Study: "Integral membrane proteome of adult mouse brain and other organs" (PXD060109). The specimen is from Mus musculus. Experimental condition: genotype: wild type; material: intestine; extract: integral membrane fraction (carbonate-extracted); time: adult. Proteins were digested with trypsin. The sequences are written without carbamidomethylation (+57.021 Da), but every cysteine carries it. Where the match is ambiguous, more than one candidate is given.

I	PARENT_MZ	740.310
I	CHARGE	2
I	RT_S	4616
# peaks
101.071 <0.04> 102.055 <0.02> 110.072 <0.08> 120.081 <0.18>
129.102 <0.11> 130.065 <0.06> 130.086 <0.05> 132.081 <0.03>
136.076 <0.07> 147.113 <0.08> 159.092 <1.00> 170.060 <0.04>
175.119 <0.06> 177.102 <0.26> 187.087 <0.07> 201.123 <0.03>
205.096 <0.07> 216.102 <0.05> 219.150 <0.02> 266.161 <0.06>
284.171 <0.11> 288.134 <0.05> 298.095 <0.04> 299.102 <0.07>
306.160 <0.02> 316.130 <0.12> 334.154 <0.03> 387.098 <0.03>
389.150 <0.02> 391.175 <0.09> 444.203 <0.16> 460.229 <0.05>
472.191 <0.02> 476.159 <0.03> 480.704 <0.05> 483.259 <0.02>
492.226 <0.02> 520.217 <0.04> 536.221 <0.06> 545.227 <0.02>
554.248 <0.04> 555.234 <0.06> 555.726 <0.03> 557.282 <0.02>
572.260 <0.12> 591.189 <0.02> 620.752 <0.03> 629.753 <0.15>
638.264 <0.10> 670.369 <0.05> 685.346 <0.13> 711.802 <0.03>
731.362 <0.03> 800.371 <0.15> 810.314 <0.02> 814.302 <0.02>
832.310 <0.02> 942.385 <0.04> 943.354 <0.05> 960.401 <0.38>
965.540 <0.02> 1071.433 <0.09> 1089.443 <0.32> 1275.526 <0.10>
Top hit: GFWECDIQCHK
Confidence in the match: near certain, 99%
PTMs: only the fixed ones
Molecular formula: C64H90N18O19S2
Calculated mass: 1478.6071 Da
Share of listed intensity explained: 85%
Backbone bonds with an ion: 10 of 10
Protein: Cytochrome P450 3A13 (Cyp3a13, Q64464)
Protein's organism: Mus musculus
Measured neutral mass: 1478.605 Da
Order taken from the database: none
Marked peaks:
  101.071 immonium Q
  102.055 immonium E
  110.072 immonium H
  120.081 immonium F
  129.102 y1-H2O+
  130.086 y1-NH3+
  147.113 y1+
  159.092 immonium W
  177.102 a2+
  187.087 b2-H2O+
  205.096 b2+
  266.161 y2-H2O+
  284.171 y2+
  288.134 int. WE-CO
  298.095 int. CH
  306.160 int. FW-CO
  316.130 int. WE
  334.154 int. FW
  389.150 int. CDI
  391.175 b3+
  444.203 y3+
  472.191 y7-NH3++
  476.159 int. WEC
  480.704 y7++
  492.226 a4+
  520.217 b4+
  536.221 y8-H2O++
  545.227 y8++
  554.248 y4-H2O+
  555.234 y4-NH3+
  572.260 y4+
  591.189 int. WECD
  629.753 y9-NH3++
  638.264 y9++
  685.346 y5+
  711.802 y10++
  800.371 y6+
  942.385 y7-H2O+
  960.401 y7+
  1071.433 y8-H2O+
  1089.443 y8+
  1275.526 y9+